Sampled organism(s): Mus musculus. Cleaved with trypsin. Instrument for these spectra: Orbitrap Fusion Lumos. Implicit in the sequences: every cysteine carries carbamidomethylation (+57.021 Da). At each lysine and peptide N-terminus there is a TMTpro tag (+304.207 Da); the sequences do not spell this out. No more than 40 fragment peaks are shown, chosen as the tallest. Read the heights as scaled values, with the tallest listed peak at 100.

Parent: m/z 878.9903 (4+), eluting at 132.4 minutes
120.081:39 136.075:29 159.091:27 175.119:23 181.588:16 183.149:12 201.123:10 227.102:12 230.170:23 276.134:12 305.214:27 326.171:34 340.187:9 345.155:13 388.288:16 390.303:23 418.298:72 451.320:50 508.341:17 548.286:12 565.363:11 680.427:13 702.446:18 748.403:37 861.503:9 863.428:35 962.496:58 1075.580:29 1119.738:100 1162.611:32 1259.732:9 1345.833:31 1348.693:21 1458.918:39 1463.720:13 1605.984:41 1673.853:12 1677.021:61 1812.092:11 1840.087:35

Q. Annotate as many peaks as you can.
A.
y1 +R: 175.12
y4 +LME: 548.29
y6 +SI: 748.40
y7 +D: 863.43
y8 +V: 962.50
y9 +I: 1075.58
y10 +S: 1162.61
y11 +W: 1348.69
y12 +D: 1463.72
y14 +PL: 1673.85
b1 +I: 418.30
b5: 1119.74
b7 +PE: 1345.83
b8 +L: 1458.92
b9 +F: 1605.98
b10 +A: 1677.02
b11 +Y: 1840.09
a1: 390.30
a11: 1812.09
internal SI: 201.12
internal PE: 227.10
internal PLD: 326.17
internal PEL: 340.19
internal PTAK: 702.45
imm F: 120.08
imm Y: 136.08
imm W: 159.09
tag ion: 305.21

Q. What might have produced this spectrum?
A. IPTAKPELFAYPLDWSIVDSILMER
Assignment confidence: 0.99

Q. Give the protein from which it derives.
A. RNA-binding protein 25 (Rbm25, B2RY56), residues 740 to 764.